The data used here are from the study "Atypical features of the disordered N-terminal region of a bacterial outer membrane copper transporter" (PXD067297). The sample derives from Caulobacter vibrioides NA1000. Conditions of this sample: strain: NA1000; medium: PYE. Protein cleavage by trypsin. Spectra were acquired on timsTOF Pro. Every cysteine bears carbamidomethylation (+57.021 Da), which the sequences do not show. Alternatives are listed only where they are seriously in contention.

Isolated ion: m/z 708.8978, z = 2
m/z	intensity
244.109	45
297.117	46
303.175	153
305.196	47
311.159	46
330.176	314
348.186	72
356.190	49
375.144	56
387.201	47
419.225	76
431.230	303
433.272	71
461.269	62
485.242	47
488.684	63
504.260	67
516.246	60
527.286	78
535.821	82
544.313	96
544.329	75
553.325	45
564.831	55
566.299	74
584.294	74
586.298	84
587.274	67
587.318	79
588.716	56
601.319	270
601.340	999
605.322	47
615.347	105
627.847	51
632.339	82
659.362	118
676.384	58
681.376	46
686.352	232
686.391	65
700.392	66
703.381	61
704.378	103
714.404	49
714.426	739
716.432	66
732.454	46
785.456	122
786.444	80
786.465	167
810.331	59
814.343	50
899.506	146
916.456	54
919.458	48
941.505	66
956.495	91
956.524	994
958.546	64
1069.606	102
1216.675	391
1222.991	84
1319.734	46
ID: VTFIGNAIGLGAAGR (firm)
Mods: none
Elemental formula: C63H105N19O18
Protein match: Lipid A 3-O-deacylase PagL (CCNA_03202, A0A0H3CBQ1)
Protein positions: 40-54
Organism: Caulobacter vibrioides
Cleavage: one end was not made by the enzyme
Order not fixed by the main ion series: G11-A12, A13-R15
Peak annotations: 601.34 y7, 956.52 y11, 714.43 y8, 1216.68 y13, 330.18 b3-H2O, 431.23 y5, 686.35 b7-NH3, 303.18 y3, 899.51 y10, 785.46 y9, 659.36 y14++, 1069.61 y12, 544.31 y6, 632.34 b6, 527.29 y6-NH3, 419.23 TFIG internal, 348.19 b3, 700.39 prec-NH3++, 461.27 b4, 703.38 b7, 356.19 IGNA internal